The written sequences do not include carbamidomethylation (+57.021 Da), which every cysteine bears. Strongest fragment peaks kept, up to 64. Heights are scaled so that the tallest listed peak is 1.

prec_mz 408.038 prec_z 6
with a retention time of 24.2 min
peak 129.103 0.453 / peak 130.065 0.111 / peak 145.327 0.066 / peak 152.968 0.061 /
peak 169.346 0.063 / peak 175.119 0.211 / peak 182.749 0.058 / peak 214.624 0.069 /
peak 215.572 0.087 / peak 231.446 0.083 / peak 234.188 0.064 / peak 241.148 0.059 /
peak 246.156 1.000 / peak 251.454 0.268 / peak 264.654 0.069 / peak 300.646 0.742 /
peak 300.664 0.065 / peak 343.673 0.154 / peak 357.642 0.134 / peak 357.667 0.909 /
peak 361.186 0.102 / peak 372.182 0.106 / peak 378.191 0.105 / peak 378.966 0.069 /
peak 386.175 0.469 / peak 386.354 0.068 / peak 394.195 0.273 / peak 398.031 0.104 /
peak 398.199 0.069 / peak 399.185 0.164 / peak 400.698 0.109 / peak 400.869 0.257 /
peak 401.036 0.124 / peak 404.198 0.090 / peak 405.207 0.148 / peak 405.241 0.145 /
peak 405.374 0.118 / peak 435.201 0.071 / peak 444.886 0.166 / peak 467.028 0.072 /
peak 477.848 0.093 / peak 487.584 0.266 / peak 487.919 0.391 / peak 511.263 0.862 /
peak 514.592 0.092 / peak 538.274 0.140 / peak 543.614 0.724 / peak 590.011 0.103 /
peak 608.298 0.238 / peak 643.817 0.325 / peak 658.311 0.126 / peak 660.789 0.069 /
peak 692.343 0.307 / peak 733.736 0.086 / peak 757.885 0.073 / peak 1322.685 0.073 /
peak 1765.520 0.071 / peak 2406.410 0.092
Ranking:
* DRRGDNTPAKAERRSWGEDAR | 99%
PTMs: none; Calculated monoisotopic mass: 2442.1861 Da; Matched intensity: 50%; Backbone bonds with an ion: 11 of 20; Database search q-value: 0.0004
Matched peaks: 175.119 -> y1 | 214.624 -> b3++ | 246.156 -> y2 | 300.646 -> b5++ | 357.667 -> b6++ | 361.186 -> y3 | 378.191 -> y9+++ | 399.185 -> b7-H2O++ | 444.886 -> y11+++ | 487.584 -> y12+++ | 487.919 -> y12+++ 13C | 511.263 -> y13+++ | 543.614 -> y14+++ | 658.311 -> y11-NH3++

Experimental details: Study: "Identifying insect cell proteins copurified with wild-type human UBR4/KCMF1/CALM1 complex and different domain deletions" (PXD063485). The sample was taken from Trichoplusia ni. Conditions of this sample: strain: High Five cells; material: purified recombinant human UBR4/KCMF1/CALM1 complex with copurified insect proteins; extract: HisTrap affinity and size-exclusion purification. For digestion, Asp-N was used. MS instrument: Orbitrap Exploris 480 | fragmentation: HCD.